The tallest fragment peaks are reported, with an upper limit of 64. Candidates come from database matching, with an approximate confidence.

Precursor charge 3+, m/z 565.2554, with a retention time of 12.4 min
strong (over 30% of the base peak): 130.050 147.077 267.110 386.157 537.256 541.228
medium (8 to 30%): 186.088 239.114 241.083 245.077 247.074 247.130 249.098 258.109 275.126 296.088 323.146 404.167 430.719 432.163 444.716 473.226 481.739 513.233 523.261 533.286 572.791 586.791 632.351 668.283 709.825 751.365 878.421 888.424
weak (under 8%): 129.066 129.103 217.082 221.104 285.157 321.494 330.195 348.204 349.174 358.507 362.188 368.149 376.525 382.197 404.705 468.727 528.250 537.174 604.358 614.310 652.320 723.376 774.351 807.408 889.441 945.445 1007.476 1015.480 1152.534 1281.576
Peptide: HEHHPLHGQVMDEQ 0.99
Formula: C71H104N24O23S
Calculated mass: 1692.7427 Da
Error: +1.0 ppm
Bond coverage: 10 of 13
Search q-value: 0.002
Measured neutral mass: 1692.744 Da
Termini: one end was not made by the enzyme
Identified fragments: 147.077 is y_1, 267.110 is b_2, 404.167 is b_3, 541.228 is b_4, 751.365 is b_6, 888.424 is b_7, 444.716 is b_7^2+, 945.445 is b_8, 473.226 is b_8^2+, 537.256 is b_9^2+, 586.791 is b_10^2+, 709.825 is b_12^2+, 774.351 is b_13^2+, 129.066 is y_1-18, 130.050 is y_1-17, 258.109 is y_2-18, 249.098 is b_2-18, 386.157 is b_3-18, 528.250 is b_9-18^2+, 239.114 is a_2, 513.233 is a_4, 186.088 is int. GQ, 217.082 is int. DE-28, 245.077 is int. DE, 247.074 is int. MD, 247.130 is int. HH-28, 275.126 is int. HH, 285.157 is int. GQV, 323.146 is int. HGQ, 348.204 is int. HPL, 533.286 is int. PLHGQ, 632.351 is int. PLHGQV

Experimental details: Proteins were proteolysed with trypsin. Fragmentation mode: HCD.